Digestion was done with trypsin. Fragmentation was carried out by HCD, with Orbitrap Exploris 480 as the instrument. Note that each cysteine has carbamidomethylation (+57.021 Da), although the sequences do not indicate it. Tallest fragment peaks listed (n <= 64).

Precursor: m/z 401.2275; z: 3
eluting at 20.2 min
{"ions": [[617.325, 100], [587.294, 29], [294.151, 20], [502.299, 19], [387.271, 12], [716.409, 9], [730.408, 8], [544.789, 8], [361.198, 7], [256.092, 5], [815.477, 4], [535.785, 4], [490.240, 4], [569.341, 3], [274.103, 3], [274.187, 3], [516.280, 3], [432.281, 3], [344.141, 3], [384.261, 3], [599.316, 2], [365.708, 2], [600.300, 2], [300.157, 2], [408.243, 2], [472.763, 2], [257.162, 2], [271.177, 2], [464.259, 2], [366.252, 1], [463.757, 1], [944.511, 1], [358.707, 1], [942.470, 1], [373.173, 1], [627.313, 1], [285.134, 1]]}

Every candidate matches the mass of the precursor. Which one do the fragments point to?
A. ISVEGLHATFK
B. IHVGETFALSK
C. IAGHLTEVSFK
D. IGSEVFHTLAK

The peptide is IGSEVFHTLAK (D).

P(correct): 90%
Annotated peaks: y6 716.409 | y10^2 544.789 | y7 815.477 | y10-H2O^2 535.785 | y5 569.341 | y9^2 516.280 | y4 432.281 | y7^2 408.243 | y8^2 472.763 | y8-H2O^2 iso1 464.259 | y8-H2O^2 463.757 | y8 944.511 | y6^2 358.707